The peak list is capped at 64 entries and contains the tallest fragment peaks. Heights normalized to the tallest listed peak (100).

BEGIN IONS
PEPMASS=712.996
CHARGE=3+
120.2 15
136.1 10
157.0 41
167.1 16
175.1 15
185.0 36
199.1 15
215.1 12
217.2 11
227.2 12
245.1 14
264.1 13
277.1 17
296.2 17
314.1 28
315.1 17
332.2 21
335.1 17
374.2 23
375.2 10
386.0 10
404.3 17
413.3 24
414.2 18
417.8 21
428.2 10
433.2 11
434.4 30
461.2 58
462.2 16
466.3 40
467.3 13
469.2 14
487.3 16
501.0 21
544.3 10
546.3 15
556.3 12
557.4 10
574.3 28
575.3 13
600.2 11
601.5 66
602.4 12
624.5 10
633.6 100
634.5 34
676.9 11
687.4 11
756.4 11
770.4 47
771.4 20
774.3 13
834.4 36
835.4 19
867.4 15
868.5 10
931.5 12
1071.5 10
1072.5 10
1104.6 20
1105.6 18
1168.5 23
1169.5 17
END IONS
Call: SPFEIISPPAS(ph)PPEM(ox)TGQR
How sure: 98%
Chemical formula: C90H142N23O33PS; Monoisotopic mass: 2135.9599 Da; Matched intensity: 48%; Cleavages seen: 8 of 18; From protein: Microtubule-associated protein 1A (Map1a, Q9QYR6); Protein's organism: Mus musculus; Observed mass: 2135.966 Da
Fragment assignments: 633.6 -> y11 2+ or y12-H3PO4 2+, 461.2 -> y4 or b4, 157.0 -> a2, 466.3 -> y8 2+, 185.0 -> b2, 834.4 -> y7, 574.3 -> b5, 314.1 -> b3-H2O, 1168.5 -> y11-H3PO4, 417.8 -> y7 2+, 332.2 -> b3, 501.0 -> y9-H3PO4 2+, 835.4 -> y7 isotope, 167.1 -> b2-H2O, 546.3 -> a5, 175.1 -> y1, 774.3 -> b7, 575.3 -> b5 isotope, 931.5 -> y8, 556.3 -> b5-H2O, 687.4 -> b6, 676.9 -> y13-H3PO4 2+, 756.4 -> b7-H2O or b14-H2O 2+, 433.2 -> a4, 1071.5 -> y10-H3PO4

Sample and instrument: The sample comes from Mus musculus. Run on Orbitrap Fusion Lumos. Low-resolution MS/MS; allow 0.5 m/z on fragment masses.